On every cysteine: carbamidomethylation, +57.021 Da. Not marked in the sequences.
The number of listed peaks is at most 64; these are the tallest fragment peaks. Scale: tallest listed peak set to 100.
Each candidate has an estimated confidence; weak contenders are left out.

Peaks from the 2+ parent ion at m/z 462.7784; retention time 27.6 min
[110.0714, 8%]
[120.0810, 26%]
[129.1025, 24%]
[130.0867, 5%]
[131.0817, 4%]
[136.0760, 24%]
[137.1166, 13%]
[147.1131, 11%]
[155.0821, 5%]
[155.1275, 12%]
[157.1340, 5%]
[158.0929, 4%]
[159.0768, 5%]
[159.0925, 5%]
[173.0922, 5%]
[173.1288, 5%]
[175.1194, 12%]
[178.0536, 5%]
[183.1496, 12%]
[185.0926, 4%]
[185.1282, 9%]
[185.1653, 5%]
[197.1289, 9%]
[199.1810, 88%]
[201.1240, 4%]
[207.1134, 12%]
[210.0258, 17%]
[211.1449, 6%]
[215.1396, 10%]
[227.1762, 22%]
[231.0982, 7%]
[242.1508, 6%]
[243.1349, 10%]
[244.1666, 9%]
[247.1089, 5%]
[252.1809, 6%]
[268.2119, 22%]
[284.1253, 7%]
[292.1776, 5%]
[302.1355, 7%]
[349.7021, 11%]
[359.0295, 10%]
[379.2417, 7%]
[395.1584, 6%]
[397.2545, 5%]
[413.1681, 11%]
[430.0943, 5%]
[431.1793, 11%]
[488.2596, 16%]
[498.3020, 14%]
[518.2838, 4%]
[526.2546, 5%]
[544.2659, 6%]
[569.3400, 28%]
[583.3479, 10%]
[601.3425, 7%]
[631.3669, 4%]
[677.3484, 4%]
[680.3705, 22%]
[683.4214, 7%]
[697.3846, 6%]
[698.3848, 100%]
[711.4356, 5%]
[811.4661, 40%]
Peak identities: [(155.1275, "y1 +K(+8)"), (268.2119, "y2 +L"), (397.2545, "y3 +E"), (498.3020, "y4 +T"), (569.3400, "y5 +A"), (698.3848, "y6 +E"), (811.4661, "y7 +L"), (227.1762, "b2 +LL"), (137.1166, "y1-H2O"), (379.2417, "y3-H2O"), (680.3705, "y6-H2O"), (199.1810, "a2"), (155.0821, "int(AT-H2O)"), (173.0922, "int(AT)"), (215.1396, "int(LE-CO)"), (231.0982, "int(TE)"), (243.1349, "int(LE)"), (284.1253, "int(EAT-H2O)"), (302.1355, "int(EAT)"), (431.1793, "int(EATE)")]
Proposed sequence: LLEATELK(+8)
Match confidence: 99%
Modifications: a heavy SILAC label on K8
Elemental formula: C35[13C]6H73N7[15N]2O14
Precursor mass error: +0.4 ppm
Cleavages seen: 7 of 7
Protein: Spectrin alpha chain, non-erythrocytic 1 (SPTAN1, Q13813)
Location: 663-670
Observed mass: 923.542 Da

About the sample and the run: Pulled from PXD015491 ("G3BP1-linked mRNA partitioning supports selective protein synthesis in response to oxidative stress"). The biological source of the sample is Homo sapiens. Experimental condition: strain: PC-3; material: cells; extract: streptavidin pull-down of APEX-biotinylated proteins; silac mix: light empty-vector APEX control and heavy APEX-G3BP1. The protein sample was treated with trypsin for digestion. The spectra come from Orbitrap Fusion Lumos, and fragmentation was by HCD.